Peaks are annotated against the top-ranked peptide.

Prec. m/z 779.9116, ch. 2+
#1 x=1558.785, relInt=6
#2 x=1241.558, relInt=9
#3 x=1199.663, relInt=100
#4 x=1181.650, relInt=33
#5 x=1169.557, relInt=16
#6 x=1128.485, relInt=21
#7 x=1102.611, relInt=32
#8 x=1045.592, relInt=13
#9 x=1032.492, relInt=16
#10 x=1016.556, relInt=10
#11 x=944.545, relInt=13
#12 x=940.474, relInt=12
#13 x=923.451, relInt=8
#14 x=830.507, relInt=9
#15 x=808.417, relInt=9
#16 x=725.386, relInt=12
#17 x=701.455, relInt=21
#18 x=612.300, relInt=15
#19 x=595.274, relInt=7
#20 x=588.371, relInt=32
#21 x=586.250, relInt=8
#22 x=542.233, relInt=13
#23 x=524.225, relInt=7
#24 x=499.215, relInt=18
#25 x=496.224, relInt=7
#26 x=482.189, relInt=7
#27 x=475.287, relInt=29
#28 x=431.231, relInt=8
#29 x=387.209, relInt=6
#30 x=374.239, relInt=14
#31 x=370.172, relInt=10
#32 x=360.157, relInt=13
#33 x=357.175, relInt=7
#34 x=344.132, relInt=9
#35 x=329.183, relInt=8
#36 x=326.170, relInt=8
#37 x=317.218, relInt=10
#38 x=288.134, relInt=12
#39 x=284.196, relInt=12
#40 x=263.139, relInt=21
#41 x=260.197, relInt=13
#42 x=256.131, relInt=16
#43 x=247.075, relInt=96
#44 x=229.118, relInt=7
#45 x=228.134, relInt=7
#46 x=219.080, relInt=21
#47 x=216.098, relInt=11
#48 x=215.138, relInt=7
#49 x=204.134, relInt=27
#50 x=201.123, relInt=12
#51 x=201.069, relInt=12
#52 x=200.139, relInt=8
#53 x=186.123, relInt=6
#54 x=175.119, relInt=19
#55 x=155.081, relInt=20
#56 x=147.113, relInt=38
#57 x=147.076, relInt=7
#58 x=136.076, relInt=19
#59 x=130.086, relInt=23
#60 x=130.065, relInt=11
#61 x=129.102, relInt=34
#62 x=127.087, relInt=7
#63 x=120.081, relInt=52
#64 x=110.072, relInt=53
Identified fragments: 147.11 y1 | 260.20 y2 | 374.24 y3 | 475.29 y4 | 588.37 y5 | 701.46 y6 | 944.55 y8 | 1045.59 y9 | 1102.61 y10 | 1199.66 y11 | 247.08 b2 | 360.16 b3 | 129.10 y1-H2O | 130.09 y1-NH3 | 1181.65 y11-H2O | 496.22 b5-H2O | 219.08 a2 | 127.09 int(PG-CO) | 155.08 int(PG) | 200.14 int(NI-CO) | 201.12 int(DL-CO) | 215.14 int(LT) | 216.10 int(TN) | 228.13 int(NI) | 229.12 int(DL) | 256.13 int(PGT) | 326.17 int(DLP) | 329.18 int(LTN) | 357.18 int(NEI) | 370.17 int(PGTN) | 499.22 int(PGTNE) | 612.30 int(PGTNEI)
Peptide call: MDLPGTNEILTNIK (confidence 0.99)
Modifications: none
Elemental formula: C67H115N17O23S
Calculated mass: 1557.8072 Da
Bond coverage: 11 of 13
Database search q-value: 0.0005
Measured neutral mass: 1557.809 Da
Order not shown by the fragments: M1-D2, N7-E8

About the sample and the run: Organisms in this study: Spodoptera frugiperda and Trichoplusia ni. Recorded for this sample: strain: Sf21; material: cells; extract: tryptic peptides, high pH reversed-phase prefractionated; method: MaxQuant Andromeda peak list, HCD FTMS. Digestion of the proteins employed trypsin. Fragment peaks have been charge-reduced to 1+ wherever their charge could be determined.